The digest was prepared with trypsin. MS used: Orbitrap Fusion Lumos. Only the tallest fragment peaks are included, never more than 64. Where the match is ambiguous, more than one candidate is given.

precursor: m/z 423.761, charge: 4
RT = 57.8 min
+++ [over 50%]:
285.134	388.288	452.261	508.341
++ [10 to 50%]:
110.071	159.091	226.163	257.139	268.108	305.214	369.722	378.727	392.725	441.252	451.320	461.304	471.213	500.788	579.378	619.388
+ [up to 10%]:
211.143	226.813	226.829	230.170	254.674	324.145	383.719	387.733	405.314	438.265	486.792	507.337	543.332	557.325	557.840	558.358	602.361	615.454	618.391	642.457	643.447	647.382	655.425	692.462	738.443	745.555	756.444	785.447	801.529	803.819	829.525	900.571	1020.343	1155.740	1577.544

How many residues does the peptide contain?
Length: 9 residues.

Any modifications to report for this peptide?
Yes: a TMTpro tag on K4 and a TMTpro tag on K9.

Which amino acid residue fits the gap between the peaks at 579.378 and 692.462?
Gap: 113.084 | Match: leucine or isoleucine (L/I) | Residue mass: 113.084

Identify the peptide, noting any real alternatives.
FHWK(tmtpro)PLAGK(tmtpro) (prob. 99%)

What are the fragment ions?
110.071,immonium H
159.091,immonium W
211.143,internal-PL
226.163,y1^2+
254.674,y2^2+
257.139,a2
285.134,b2
305.214,whole tag
324.145,internal-HW
451.320,y1
452.261,b4^2+
471.213,b3
500.788,b5^2+
508.341,y2
557.325,b6^2+
579.378,y3
619.388,internal-WK(tmtpro)
643.447,internal-K(tmtpro)PL
692.462,y4
756.444,internal-HWK(tmtpro)
829.525,internal-WK(tmtpro)PL

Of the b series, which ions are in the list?
b2, b3, b4, b5 and b6.